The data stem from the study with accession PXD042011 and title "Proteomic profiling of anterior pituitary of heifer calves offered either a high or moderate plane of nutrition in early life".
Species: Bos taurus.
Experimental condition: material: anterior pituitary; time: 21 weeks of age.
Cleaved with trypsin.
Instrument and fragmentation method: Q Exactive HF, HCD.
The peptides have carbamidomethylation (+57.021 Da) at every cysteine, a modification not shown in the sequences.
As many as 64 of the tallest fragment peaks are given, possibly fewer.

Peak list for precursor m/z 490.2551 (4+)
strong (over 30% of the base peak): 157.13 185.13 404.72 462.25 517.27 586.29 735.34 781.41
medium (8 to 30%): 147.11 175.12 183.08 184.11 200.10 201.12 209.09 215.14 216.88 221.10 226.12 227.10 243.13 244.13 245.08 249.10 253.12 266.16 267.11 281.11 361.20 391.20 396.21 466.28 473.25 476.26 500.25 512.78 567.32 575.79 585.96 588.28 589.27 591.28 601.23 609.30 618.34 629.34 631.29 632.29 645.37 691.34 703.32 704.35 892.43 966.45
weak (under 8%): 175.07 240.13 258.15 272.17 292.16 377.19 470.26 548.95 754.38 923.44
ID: ALEHKVDLEDYKNQQK (very high)
Mods: none | Error: +0.4 ppm | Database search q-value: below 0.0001 | From protein: Fibrinogen alpha chain (FGA, P02672) | Position in protein: 190-205 | Neutral mass: 1956.991 Da
Explained peaks:
mz,ion
147.11,y1
517.27,y4
645.37,y5
404.72,y6^2
923.44,y7
754.38,y12^2
548.95,y13^3
185.13,b2
226.12,b4^2
575.79,b10^2
258.15,y2-17
500.25,y4-17
396.21,y6-17^2
632.29,y10-17^2
157.13,a2